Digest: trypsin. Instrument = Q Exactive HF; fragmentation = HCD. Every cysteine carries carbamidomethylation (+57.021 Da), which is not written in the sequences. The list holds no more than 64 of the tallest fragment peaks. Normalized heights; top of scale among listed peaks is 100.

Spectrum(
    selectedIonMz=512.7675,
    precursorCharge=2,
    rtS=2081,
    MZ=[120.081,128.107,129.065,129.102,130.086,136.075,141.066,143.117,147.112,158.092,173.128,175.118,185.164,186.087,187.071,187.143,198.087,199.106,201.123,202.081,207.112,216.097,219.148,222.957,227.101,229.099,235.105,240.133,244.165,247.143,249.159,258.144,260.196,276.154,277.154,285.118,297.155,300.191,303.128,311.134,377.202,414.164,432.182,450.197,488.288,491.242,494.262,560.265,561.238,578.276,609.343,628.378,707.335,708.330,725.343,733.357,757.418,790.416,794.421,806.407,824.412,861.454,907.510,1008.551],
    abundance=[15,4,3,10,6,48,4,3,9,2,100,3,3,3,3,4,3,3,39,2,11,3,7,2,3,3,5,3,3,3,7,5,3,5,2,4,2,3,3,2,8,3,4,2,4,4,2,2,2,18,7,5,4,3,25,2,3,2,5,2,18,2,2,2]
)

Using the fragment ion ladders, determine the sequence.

The neutral mass is 1023.520 Da for the 2+ precursor at m/z 512.7675.

y series (read from the C-terminus; start 19.018, water plus a proton):
y1 147.112: +128.094 = K
y2 276.154: +129.042 = E
y3 377.202: +101.048 = T
y4 491.242: +114.040 = N
y5 578.276: +87.034 = S
y6 725.343: +147.067 = F
y7 824.412: +99.069 = V
Last y ion to MH+: 200.12 = a gap (could be L/I + S, or T + V, in either order)

b series, read from the N-terminus, starting from a proton (1.007):
b2 201.123: +200.116 = a gap (could be L/I + S, or T + V, in either order)
b3 300.191: +99.068 = V

So far the sequence reads [200.116 Da]VFSNTEK, with masses in place of the unread parts.

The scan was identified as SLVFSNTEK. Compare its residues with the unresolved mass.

SL accounts for the 200.116 gap (calc. 200.116).
Whole peptide: calculated 1023.524 Da, measured 1023.520.

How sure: 99%
Fragment annotation: 120.081 (F immonium), 129.102 (y1-H2O), 130.086 (y1-NH3), 147.112 (y1), 173.128 (a2), 198.087 (int(NT-H2O)), 201.123 (b2), 202.081 (int(SN)), 207.112 (int(FS-CO)), 216.097 (int(NT)), 219.148 (int(VF-CO)), 235.105 (int(FS)), 247.143 (int(VF)), 258.144 (y2-H2O), 276.154 (y2), 285.118 (int(SNT-H2O)), 300.191 (b3), 303.128 (int(SNT)), 377.202 (y3), 450.197 (int(FSNT)), 491.242 (y4), 560.265 (y5-H2O), 578.276 (y5), 707.335 (y6-H2O), 725.343 (y6), 806.407 (y7-H2O), 824.412 (y7)